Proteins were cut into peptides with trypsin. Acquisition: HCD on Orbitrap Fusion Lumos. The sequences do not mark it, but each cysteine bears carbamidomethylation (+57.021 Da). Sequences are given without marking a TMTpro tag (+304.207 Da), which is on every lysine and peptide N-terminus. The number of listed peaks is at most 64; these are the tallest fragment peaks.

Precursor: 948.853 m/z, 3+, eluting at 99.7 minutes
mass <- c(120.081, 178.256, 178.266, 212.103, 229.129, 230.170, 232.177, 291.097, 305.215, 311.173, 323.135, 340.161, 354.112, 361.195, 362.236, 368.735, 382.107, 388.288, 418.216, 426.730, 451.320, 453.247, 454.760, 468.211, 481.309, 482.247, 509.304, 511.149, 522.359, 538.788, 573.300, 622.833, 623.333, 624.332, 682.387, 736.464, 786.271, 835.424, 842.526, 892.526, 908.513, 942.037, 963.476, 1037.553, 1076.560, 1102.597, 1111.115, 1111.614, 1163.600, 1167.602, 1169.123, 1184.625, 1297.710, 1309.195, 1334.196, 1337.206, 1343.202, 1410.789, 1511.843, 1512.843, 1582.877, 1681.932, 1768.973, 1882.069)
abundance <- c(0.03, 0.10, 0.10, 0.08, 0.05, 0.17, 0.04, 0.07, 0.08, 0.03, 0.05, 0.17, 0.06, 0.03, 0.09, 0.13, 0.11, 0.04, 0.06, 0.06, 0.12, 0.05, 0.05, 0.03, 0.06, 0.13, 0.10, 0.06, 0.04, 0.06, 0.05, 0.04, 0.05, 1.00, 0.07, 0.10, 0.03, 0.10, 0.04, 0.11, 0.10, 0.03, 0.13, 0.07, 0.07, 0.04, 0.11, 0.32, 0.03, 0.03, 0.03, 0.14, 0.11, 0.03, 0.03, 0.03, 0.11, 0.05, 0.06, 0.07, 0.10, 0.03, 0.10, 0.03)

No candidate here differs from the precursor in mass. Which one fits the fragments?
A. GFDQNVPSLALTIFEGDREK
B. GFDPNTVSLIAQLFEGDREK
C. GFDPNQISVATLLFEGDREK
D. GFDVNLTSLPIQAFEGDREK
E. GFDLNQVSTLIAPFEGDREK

C, that is, GFDPNQISVATLLFEGDREK.

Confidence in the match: near certain
Assignments: 120.08 is imm F, 212.10 is PN internal, 305.22 is intact tag, 340.16 is PNQ internal, 362.24 is b1, 368.74 is y3²⁺, 451.32 is y1, 453.25 is PNQI internal, 454.76 is y5²⁺, 481.31 is a2, 509.30 is b2, 624.33 is b3, 736.46 is y3, 835.42 is b5, 908.51 is y5, 963.48 is b6, 1037.55 is y6, 1076.56 is b7, 1102.60 is y17-NH3²⁺, 1111.12 is y17²⁺, 1163.60 is b8, 1167.60 is y7-NH3, 1184.63 is y7, 1297.71 is y8, 1410.79 is y9, 1511.84 is y10, 1512.84 is y10 13C, 1582.88 is y11, 1681.93 is y12, 1768.97 is y13, 1882.07 is y14